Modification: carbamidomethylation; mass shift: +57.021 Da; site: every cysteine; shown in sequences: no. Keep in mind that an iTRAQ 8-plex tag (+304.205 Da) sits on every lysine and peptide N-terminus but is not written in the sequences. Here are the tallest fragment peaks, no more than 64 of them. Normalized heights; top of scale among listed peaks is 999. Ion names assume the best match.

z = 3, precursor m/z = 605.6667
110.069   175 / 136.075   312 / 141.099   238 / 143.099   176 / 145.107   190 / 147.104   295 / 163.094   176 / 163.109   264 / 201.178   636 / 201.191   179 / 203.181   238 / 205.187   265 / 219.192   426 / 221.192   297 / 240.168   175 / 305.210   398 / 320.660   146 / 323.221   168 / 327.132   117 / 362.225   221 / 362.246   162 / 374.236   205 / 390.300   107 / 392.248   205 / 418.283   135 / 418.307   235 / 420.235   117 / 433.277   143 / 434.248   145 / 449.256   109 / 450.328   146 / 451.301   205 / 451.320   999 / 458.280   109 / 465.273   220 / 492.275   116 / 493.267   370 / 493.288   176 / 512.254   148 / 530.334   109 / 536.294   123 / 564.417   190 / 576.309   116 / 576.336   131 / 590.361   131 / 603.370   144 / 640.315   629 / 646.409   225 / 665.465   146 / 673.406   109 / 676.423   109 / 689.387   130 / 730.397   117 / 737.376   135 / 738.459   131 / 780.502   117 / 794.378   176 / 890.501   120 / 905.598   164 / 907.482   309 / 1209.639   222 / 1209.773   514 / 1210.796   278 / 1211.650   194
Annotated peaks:
451.32,y(1)
564.42,y(2)
640.32,b(3)
665.47,y(3)
737.38,b(4)
794.38,b(5)
907.48,b(6)
Putative peptide: GM[+15.9949]MPGIQDTLK (0.50); alternatively GMM[+15.9949]PGIQDTLK (0.50)

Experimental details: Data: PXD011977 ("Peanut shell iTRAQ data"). The sample was taken from Arachis hypogaea. The sample: run type: fraction series; material: shell; extract: high-pH reversed-phase peptide fraction; itraq channels: mixed treatment conditions. Enzyme used for proteolysis: trypsin. Spectra were acquired on TripleTOF 5600.